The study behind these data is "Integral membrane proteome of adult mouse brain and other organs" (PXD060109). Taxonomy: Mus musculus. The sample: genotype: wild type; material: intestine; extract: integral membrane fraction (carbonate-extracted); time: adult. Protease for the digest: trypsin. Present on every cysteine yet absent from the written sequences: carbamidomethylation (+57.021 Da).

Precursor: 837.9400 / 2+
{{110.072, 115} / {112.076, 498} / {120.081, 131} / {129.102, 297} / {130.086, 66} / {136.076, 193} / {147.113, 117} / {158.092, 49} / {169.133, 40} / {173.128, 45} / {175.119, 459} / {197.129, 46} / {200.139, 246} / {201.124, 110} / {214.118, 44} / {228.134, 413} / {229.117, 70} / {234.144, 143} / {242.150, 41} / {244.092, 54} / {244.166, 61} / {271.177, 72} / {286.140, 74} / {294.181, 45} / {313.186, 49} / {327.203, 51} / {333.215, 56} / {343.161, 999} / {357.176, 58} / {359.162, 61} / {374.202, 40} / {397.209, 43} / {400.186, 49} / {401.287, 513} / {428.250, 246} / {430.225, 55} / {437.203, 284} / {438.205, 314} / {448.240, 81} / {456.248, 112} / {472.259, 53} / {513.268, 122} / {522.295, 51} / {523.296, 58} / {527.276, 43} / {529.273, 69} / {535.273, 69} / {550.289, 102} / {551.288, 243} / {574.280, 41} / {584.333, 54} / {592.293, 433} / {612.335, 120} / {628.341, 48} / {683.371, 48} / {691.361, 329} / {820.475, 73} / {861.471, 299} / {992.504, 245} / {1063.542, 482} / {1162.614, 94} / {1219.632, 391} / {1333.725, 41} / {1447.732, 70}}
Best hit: K[Formyl]ADIGVAMGIVGSDVSK
Confidence: 0.90
Modified residues: formylation on K1
Molecular formula: C71H123N19O25S
Matched intensity: 59%
Bond coverage: 14 of 16
Source protein: Sodium/potassium-transporting ATPase subunit alpha-1 (Atp1a1, Q8VDN2)
Neutral mass: 1673.865 Da
Order not fixed by the main ion series: K1-A2, G9-I10
Explained peaks: [(129.102, "a1"), (130.086, "y1-NH3"), (147.113, "y1"), (200.139, "a2"), (201.124, "DI-CO internal"), (228.134, "b2"), (229.117, "DI internal"), (234.144, "y2"), (286.140, "DIG internal"), (327.203, "GIVG internal"), (333.215, "y3"), (343.161, "b3"), (357.176, "ADIG internal"), (428.250, "a4"), (430.225, "y4-H2O"), (448.240, "y4"), (456.248, "b4"), (513.268, "b5"), (535.273, "y5"), (574.280, "y6-H2O"), (592.293, "y6"), (612.335, "b6"), (683.371, "b7"), (691.361, "y7"), (861.471, "y9"), (992.504, "y10"), (1063.542, "y11"), (1162.614, "y12"), (1219.632, "y13"), (1447.732, "y15")]